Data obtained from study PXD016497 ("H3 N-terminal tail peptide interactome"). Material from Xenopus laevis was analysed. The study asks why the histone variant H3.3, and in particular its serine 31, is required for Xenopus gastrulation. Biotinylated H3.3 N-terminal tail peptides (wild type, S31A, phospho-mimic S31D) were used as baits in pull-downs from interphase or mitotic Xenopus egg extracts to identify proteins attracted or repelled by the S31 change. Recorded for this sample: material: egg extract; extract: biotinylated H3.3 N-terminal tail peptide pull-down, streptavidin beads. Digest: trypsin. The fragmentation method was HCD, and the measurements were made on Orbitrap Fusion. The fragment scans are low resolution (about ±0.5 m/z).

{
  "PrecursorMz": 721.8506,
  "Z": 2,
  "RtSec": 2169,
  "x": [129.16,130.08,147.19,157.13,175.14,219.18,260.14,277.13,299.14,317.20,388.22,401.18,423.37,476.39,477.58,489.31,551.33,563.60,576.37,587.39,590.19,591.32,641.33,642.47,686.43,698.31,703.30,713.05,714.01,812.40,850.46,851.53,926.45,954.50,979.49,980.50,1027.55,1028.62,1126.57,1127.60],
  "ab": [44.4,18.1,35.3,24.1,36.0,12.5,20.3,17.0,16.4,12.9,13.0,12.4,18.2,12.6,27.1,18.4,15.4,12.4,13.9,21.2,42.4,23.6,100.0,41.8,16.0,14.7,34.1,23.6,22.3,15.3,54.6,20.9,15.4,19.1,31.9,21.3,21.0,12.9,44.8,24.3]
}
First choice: VGSGDTNNFQYLK, confident, 99%
Mods: none
Error: +2.0 ppm
Backbone bonds with an ion: 9 of 12
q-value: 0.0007
Protein's organism: Xenopus laevis
Neutral mass: 1441.687 Da
Order taken from the database: V1-G2, S3-D5
Matched peaks:
a2	129.16
y1	147.19
b2	157.13
y2	260.14
a5	388.22
y3	423.37
a6	489.31
y4	551.33
y5	698.31
prec-H2O++	713.05
y6	812.40
y7	926.45
y8	1027.55
y8 iso1	1028.62